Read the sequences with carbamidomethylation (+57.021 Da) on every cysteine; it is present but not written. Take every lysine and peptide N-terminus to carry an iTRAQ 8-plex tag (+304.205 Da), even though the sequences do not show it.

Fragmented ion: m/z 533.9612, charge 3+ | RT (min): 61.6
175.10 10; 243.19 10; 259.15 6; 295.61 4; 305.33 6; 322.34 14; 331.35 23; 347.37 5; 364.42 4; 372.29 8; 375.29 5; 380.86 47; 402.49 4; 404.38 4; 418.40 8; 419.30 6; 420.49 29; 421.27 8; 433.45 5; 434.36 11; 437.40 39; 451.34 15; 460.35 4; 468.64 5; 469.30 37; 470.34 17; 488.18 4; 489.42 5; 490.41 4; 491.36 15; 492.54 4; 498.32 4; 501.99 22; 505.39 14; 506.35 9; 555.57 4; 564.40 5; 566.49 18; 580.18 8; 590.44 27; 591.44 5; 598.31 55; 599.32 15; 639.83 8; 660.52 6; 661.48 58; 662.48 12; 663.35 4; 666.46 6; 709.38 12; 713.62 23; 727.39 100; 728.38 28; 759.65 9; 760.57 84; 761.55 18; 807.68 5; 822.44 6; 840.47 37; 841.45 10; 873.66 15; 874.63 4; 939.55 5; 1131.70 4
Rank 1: SVVAVLEEFM(+15.99)R - secure
Modifications: oxidation on M10; Calculated mass: 1598.8645 Da; Error: -1.7 ppm; Matched intensity: 76%; Cleavages seen: 9 of 10; Source protein: Similar to human chromosome 17 open reading frame 75 (C10h17orf75, D3ZEJ9); Protein positions: 490-500; Observed mass: 1598.862 Da
Assigned peaks: y1 (175.10) | y2 (322.34) | y3 (469.30) | y4 (598.31) | y5 (727.39) | y6 (840.47) | y7 (939.55) | y9^2+ (555.57) | b2 (491.36) | b3 (590.44) | b4 (661.48) | b4^2+ (331.35) | b5 (760.57) | b5^2+ (380.86) | b6 (873.66) | b6^2+ (437.40) | b7^2+ (501.99) | b8 (1131.70) | b8^2+ (566.49) | b10^2+ (713.62) | y3-H2O (451.34) | y5-H2O (709.38) | y6-H2O (822.44) | b2 iso1 (492.54) | b3 iso1 (591.44) | y4 iso1 (599.32) | b4 iso1 (662.48) | y5 iso1 (728.38) | b5 iso1 (761.55) | y6 iso1 (841.45) | b6 iso1 (874.63)

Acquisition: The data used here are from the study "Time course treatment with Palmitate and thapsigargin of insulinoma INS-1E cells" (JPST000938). Sampled organism(s): Rattus rattus. The sample: material: INS-1E insulinoma cells; strain: INS-1E. Protease: trypsin. Precursors were fragmented using CID; instrument: LTQ Orbitrap Velos. Fragment masses are of low resolution, good to about 0.5 m/z.